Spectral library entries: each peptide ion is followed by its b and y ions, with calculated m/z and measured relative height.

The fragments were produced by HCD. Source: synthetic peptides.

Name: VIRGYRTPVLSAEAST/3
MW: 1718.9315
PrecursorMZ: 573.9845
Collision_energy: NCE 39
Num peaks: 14
120.0655 310 y_1
207.0975 120 y_2
213.1598 30 b_2
369.2609 40 b_3
373.2270 30 b_6++
423.7509 30 b_7++
521.8115 90 b_9++
578.3535 100 b_10++
621.8695 240 b_11++
657.3881 280 b_12++
721.9094 999 b_13++
745.4468 20 b_6
757.4279 120 b_14++
800.9439 30 b_15++

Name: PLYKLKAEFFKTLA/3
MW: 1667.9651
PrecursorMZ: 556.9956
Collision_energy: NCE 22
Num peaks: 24
203.1390 100 y_2
211.1441 340 b_2
304.1867 20 y_3
372.2444 120 b_6++
374.2074 40 b_3
407.7629 90 b_7++
432.2816 30 y_4
472.2842 190 b_8++
502.3024 20 b_4
527.8002 60 y_9++
545.8184 150 b_9++
579.3501 100 y_5
584.3422 90 y_10++
619.3526 60 b_10++
648.3897 160 y_11++
683.4001 270 b_11++
726.4185 110 y_6
729.9214 999 y_12++
733.9240 150 b_12++
743.4814 50 b_6
786.4634 200 y_13++
790.4659 100 b_13++
855.4611 40 y_7
926.4982 40 y_8

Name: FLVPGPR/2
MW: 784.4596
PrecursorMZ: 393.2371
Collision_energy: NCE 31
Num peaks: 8
175.1190 60 y_1
213.6266 110 y_4++
261.1598 430 b_2
272.1717 20 y_2
329.1932 50 y_3
426.2459 999 y_4
525.3143 340 y_5
638.3984 70 y_6

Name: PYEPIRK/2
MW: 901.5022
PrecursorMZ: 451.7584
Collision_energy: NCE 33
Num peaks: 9
147.1128 270 y_1
257.1790 30 y_4++
261.1234 410 b_2
303.2139 40 y_2
390.1660 140 b_3
416.2980 20 y_3
513.3508 999 y_4
642.3933 739 y_5
805.4567 919 y_6

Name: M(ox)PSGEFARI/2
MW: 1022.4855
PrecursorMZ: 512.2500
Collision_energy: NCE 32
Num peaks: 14
132.1019 40 y_1
245.0954 410 b_2
253.6579 30 y_4++
288.2030 170 y_2
332.1275 70 b_3
359.2401 410 y_3
438.7323 470 y_8++
446.7027 130 b_8++
506.3085 749 y_4
518.1915 20 b_5
635.3511 170 y_5
692.3726 699 y_6
779.4046 999 y_7
876.4574 609 y_8

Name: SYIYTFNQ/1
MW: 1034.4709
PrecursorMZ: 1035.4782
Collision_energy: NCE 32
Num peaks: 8
147.0764 200 y_1
251.1026 999 b_2
261.1194 669 y_2
364.1867 809 b_3
408.1878 150 y_3
509.2354 120 y_4
628.2977 80 b_5
672.2988 60 y_5

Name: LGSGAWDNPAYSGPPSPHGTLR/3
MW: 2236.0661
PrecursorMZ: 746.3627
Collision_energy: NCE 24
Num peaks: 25
171.1128 71 b_2
386.2034 143 b_5
481.2643 571 y_9++
509.7751 285 y_10++
553.2911 285 y_11++
572.2827 143 b_6
634.8228 143 y_12++
680.3839 143 y_6
687.3097 143 b_7
718.8677 999 y_14++
775.8892 500 y_15++
801.3526 71 b_8
833.4026 642 y_16++
864.4686 214 y_8
926.4423 999 y_17++
961.5214 214 y_9
961.9608 214 y_18++
969.4424 143 b_10
990.4716 214 y_19++
1018.5428 143 y_10
1033.9875 214 y_20++
1062.4983 285 y_21++
1105.5748 214 y_11
1268.6382 71 y_12
1276.5593 143 b_13